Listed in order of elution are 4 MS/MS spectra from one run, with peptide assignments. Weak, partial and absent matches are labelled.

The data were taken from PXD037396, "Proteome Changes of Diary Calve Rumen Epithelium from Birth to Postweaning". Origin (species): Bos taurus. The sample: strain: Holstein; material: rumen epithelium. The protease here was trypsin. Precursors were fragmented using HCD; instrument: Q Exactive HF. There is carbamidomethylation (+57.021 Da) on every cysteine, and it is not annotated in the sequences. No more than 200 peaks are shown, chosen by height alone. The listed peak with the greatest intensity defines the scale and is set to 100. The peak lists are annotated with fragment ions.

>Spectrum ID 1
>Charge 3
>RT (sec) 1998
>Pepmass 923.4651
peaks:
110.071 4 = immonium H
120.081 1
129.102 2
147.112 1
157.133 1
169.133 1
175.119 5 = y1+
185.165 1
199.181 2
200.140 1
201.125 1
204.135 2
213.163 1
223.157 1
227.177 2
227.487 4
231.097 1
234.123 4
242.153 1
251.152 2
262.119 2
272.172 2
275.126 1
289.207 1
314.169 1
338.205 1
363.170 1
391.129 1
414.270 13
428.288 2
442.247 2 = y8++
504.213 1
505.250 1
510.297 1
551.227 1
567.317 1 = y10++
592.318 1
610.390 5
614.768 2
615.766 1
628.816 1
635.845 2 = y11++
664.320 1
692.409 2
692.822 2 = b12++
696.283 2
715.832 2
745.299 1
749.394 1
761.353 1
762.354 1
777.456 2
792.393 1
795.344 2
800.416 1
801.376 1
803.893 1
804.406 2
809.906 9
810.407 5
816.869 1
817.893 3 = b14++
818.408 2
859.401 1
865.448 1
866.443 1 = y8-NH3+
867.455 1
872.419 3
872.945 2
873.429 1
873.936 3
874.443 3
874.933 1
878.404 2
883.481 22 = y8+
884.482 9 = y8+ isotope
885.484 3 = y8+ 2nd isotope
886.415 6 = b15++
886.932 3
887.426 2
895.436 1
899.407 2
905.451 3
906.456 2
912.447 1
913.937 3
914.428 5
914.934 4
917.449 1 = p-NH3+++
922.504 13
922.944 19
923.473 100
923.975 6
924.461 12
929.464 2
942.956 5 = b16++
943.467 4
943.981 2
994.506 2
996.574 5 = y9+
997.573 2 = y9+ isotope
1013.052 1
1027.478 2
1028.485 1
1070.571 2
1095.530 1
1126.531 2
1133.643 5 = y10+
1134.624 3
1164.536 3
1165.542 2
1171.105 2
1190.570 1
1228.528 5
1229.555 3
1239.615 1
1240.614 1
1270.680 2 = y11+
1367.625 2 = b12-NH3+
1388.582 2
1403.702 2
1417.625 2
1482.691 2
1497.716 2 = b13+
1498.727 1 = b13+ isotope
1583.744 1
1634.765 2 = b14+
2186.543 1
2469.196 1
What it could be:
1) GCGPEKDHVYLQLHHLPPAQLAMR with an M+1 precursor [0.90]
Molecular formula: C122H191N37O33S2
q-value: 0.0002
From protein: Succinate dehydrogenase [ubiquinone] flavoprotein subunit, mitochondrial (SDHA, P31039)

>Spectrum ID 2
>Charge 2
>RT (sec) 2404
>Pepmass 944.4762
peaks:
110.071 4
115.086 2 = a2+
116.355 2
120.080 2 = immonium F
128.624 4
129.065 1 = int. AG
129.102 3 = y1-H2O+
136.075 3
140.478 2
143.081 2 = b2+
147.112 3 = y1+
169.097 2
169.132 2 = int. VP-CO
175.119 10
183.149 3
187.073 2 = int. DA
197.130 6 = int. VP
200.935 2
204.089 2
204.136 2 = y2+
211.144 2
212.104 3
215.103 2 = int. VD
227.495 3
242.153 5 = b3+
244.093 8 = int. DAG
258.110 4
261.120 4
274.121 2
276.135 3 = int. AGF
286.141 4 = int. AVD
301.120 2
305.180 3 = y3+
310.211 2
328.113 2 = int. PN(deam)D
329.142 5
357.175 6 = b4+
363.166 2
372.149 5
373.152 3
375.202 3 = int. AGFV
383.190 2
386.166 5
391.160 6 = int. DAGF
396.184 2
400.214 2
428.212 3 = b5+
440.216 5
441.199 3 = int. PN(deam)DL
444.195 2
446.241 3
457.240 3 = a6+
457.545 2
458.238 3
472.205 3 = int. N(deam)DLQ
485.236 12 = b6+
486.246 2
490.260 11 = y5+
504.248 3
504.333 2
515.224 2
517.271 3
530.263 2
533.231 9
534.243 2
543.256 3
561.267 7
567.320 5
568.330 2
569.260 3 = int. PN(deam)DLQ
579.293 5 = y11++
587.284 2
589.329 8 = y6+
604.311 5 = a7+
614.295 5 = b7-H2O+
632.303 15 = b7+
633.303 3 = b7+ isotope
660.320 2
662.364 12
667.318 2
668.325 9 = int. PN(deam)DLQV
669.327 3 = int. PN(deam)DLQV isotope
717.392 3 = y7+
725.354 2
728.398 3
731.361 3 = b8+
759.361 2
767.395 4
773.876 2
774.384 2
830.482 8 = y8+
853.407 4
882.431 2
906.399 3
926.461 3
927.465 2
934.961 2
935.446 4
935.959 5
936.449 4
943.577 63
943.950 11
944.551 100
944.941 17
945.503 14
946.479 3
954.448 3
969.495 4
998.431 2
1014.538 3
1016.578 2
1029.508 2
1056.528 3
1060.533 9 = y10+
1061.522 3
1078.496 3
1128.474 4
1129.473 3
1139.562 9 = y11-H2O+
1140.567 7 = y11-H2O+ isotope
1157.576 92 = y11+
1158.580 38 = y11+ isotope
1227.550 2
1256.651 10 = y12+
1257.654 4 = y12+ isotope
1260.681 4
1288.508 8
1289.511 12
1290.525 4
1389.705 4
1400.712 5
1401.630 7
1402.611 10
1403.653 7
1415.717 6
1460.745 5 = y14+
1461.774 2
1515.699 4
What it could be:
1) AAVDAGFVPN(deam)DLQVGQTGK [0.85]
Molecular formula: C82H130N22O29
Precursor mass error: +0.2 ppm
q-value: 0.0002
From protein: Electron transfer flavoprotein subunit alpha (ETFA, F1MWR3)

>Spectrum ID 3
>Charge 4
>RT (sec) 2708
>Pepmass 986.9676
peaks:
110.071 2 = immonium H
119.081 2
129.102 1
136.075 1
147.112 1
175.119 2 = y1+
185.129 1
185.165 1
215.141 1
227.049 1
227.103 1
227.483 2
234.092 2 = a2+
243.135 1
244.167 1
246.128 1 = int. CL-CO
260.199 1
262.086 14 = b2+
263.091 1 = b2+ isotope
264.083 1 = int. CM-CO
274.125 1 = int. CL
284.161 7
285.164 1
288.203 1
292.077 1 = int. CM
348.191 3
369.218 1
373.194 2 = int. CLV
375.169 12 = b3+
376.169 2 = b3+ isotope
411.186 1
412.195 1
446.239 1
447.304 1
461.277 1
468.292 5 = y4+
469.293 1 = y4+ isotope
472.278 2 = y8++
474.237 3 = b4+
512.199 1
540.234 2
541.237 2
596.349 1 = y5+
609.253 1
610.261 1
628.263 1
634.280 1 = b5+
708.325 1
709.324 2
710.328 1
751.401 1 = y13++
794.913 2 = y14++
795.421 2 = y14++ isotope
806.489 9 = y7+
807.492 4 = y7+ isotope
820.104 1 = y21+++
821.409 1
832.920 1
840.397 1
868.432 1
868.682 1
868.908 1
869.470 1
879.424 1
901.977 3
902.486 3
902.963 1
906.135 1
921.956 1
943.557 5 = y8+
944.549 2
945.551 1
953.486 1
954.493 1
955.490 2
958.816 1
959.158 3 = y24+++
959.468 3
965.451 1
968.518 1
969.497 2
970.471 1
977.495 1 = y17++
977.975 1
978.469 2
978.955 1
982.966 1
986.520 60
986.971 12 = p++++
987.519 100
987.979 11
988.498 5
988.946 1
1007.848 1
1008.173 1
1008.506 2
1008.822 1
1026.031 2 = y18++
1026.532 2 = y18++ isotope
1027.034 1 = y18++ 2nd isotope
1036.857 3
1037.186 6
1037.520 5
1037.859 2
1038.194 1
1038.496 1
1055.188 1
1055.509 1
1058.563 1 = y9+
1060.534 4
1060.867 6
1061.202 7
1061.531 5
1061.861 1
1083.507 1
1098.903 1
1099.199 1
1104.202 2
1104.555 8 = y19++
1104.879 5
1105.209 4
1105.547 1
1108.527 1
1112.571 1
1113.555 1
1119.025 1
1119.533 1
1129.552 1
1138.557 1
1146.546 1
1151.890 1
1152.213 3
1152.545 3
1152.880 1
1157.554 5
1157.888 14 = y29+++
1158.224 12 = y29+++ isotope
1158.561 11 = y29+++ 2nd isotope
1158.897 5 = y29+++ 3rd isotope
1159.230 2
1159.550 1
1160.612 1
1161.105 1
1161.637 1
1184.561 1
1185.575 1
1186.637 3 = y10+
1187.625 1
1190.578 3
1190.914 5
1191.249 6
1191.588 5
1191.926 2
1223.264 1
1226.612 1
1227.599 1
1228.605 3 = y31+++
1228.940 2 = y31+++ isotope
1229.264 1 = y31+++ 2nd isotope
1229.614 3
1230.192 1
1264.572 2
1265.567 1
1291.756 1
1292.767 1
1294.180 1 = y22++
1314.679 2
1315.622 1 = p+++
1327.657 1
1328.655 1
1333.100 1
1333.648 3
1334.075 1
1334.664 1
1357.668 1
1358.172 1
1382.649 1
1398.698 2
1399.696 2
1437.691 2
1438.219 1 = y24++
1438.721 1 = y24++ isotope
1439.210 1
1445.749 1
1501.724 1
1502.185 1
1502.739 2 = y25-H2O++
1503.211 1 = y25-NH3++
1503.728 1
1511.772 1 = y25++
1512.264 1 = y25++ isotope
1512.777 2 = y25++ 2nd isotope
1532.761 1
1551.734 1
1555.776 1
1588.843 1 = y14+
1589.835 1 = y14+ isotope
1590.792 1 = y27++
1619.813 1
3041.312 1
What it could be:
1) TCLVCMASFCQEHLR(cit)PHLDSPAFQDHPLQPPVR [0.25]
2) TCLVCMASFCQ(deam)EHLRPHLDSPAFQDHPLQPPVR [0.10]
Same sequence; the site is what is uncertain.

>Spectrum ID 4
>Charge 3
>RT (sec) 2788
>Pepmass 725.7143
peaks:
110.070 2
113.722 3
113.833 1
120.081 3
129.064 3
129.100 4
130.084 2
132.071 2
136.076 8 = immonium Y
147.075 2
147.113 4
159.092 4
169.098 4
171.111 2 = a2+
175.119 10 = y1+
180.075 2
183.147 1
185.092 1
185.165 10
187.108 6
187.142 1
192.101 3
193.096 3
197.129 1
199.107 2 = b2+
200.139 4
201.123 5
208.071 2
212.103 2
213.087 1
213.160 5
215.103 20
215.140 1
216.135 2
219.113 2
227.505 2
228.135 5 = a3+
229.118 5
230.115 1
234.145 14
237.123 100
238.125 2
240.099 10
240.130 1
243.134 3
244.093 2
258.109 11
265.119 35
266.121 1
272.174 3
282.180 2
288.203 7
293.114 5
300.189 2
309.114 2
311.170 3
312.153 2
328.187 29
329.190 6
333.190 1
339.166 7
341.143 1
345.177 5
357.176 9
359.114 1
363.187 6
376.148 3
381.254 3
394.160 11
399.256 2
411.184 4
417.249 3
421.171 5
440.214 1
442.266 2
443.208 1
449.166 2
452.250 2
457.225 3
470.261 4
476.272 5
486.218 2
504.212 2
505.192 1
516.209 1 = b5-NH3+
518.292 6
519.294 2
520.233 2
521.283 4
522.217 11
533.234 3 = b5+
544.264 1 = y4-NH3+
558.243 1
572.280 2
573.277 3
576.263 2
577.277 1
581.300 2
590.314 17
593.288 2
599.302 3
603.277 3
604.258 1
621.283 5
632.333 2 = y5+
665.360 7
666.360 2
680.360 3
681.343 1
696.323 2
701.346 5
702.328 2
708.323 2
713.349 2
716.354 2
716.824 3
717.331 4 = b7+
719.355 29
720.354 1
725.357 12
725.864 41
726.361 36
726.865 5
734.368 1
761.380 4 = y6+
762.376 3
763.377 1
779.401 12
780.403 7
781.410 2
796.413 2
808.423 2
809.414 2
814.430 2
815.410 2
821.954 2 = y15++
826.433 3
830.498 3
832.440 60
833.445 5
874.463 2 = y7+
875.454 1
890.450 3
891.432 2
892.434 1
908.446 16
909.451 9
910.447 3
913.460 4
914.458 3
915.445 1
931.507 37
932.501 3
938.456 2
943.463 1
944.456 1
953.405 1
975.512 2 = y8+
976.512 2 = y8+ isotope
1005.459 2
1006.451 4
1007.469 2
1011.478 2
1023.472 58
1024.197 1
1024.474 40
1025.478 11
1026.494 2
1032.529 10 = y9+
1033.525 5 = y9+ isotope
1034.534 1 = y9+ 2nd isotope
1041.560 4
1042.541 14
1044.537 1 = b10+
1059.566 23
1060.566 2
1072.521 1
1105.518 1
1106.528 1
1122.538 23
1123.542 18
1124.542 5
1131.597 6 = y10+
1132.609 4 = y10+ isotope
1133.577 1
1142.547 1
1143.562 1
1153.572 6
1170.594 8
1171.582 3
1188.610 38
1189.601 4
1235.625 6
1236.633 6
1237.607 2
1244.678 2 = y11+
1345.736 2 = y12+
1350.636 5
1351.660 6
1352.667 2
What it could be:
1) PTGYNPSITIVGTLEAEKER [0.55]